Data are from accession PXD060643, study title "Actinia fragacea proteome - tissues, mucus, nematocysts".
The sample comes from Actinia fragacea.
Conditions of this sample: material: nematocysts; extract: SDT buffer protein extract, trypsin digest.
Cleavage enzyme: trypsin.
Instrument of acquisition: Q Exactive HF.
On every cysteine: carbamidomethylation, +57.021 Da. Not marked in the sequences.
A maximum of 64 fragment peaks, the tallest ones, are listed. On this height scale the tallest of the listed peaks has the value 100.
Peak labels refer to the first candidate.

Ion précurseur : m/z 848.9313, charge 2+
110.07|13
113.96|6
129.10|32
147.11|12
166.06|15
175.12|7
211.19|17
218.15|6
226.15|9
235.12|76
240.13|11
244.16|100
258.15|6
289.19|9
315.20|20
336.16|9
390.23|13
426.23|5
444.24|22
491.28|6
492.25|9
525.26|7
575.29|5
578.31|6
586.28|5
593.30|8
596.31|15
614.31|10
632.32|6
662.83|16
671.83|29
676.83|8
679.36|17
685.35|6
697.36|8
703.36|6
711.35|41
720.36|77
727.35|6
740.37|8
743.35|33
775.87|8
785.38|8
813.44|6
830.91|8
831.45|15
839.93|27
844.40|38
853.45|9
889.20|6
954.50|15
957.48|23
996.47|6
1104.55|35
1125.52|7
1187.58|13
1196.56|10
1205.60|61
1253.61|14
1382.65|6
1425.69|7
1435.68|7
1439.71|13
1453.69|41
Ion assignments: 147.11 is y1 +K, 244.16 is y2 +P, 315.20 is y3 +A, 444.24 is y4 +E, 743.35 is y7 +PSD, 844.40 is y8 +T, 957.48 is y9 +L, 1104.55 is y10 +F, 1205.60 is y11 +T, 671.83 is y12++ +H, 1439.71 is y13 +P, 720.36 is y13++, 258.15 is b2 +KE, 492.25 is b4 +PH, 593.30 is b5 +T, 740.37 is b6 +F, 853.45 is b7 +L, 954.50 is b8 +T, 1253.61 is b11 +PSD, 1382.65 is b12 +E, 1453.69 is b13 +A, 727.35 is b13++, 775.87 is b14++ +P, 129.10 is y1-H2O, 226.15 is y2-H2O, 426.23 is y4-H2O, 1187.58 is y11-H2O, 662.83 is y12-H2O++, 711.35 is y13-H2O++, 240.13 is b2-H2O, 575.29 is b5-H2O, 1435.68 is b13-H2O, 1425.69 is a13, 839.93 is precursor-H2O++, 235.12 is int(PH), 336.16 is int(PHT), 697.36 is int(PHTFLT), 110.07 is imm. H
Putative IDs:
- KEPHTFLTPSDEAPK - 99%
Modified residues: none | Chemical formula: C76H117N19O25 | Calculated mass: 1695.8468 Da | Bond coverage: 11 of 14 | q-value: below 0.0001 | Precursor neutral mass: 1695.848 Da | Residues the ladder does not order: K1-E2, P9-D11